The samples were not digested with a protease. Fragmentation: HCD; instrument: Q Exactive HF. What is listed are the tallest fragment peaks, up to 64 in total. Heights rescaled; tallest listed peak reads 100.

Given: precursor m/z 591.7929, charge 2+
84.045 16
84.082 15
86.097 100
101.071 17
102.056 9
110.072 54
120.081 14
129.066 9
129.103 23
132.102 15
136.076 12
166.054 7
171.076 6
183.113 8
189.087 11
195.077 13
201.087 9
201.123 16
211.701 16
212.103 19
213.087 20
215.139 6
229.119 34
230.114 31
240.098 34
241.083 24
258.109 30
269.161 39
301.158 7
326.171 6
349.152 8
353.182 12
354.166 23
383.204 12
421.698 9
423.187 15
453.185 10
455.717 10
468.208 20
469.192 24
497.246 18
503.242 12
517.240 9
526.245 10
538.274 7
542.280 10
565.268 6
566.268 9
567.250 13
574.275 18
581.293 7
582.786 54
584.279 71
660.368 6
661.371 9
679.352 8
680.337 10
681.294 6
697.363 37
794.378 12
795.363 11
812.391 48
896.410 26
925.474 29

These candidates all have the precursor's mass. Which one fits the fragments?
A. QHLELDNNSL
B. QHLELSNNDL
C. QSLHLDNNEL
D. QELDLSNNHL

D, which is QELDLSNNHL.

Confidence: confident, 99%
Labelled peaks: 86.097 [imm L/I] | 584.279 [y5] | 582.786 [parent-H2O²⁺] | 110.072 [imm H] | 812.391 [y7] | 269.161 [y2] | 697.363 [y6] | 240.098 [b2-H2O] | 229.119 [internal LD] | 230.114 [a2] | 258.109 [b2] | 925.474 [y8] | 896.410 [b8-H2O] | 469.192 [b4-NH3] | 241.083 [b2-NH3] | 354.166 [b3-NH3] | 468.208 [b4-H2O] | 497.246 [y4] | 101.071 [a1] | 84.045 [imm E-H2O] | 201.123 [internal LS] | 132.102 [y1] | 567.250 [y5-NH3] | 794.378 [y7-H2O] | 353.182 [b3-H2O] | 383.204 [y3] | 795.363 [y7-NH3] | 680.337 [y6-NH3] | 453.185 [internal SNNH] | 526.245 [b9²⁺] | 102.056 [imm E] | 566.268 [y5-H2O] | 517.240 [b9-H2O²⁺] | 183.113 [internal LS-H2O] | 679.352 [y6-H2O] | 581.293 [b5-H2O]